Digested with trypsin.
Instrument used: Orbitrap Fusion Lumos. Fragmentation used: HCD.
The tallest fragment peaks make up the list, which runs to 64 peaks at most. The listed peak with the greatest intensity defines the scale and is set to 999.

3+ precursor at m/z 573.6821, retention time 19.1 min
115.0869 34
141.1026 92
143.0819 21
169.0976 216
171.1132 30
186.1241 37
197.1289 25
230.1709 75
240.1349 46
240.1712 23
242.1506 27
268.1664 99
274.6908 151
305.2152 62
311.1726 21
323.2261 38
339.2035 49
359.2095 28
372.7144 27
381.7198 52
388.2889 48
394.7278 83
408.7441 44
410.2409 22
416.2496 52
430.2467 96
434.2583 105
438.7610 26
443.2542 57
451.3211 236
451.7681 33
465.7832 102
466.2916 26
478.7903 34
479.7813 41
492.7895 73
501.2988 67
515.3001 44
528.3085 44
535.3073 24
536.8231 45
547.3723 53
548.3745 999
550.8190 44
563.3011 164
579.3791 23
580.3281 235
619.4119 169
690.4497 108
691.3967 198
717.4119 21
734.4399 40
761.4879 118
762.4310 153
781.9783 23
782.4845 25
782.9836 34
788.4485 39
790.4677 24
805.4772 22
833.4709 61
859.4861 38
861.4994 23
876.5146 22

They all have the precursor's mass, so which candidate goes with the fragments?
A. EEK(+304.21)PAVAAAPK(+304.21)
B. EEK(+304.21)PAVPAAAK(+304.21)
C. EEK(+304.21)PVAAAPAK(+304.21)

Choice A (EEK(+304.21)PAVAAAPK(+304.21)). b and y ion matches: 14 for A, 10 for B and 11 for C.

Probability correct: 99%
Fragment ions:
- internal-AA-CO, 115.0869
- internal-PA-CO, 141.1026
- internal-AA, 143.0819
- internal-PA, 169.0976
- internal-AV, 171.1132
- internal-AAP, 240.1349
- internal-AVA, 242.1506
- internal-PAV, 268.1664
- y2++, 274.6908
- whole tag, 305.2152
- internal-AAAP, 311.1726
- internal-PAVA, 339.2035
- b4++, 394.7278
- internal-PAVAA, 410.2409
- b5++, 430.2467
- y1, 451.3211
- b6++, 479.7813
- b7++, 515.3001
- y2, 548.3745
- b8++, 550.8190
- y3, 619.4119
- y4, 690.4497
- b3, 691.3967
- y5, 761.4879
- b4, 788.4485
- b5, 859.4861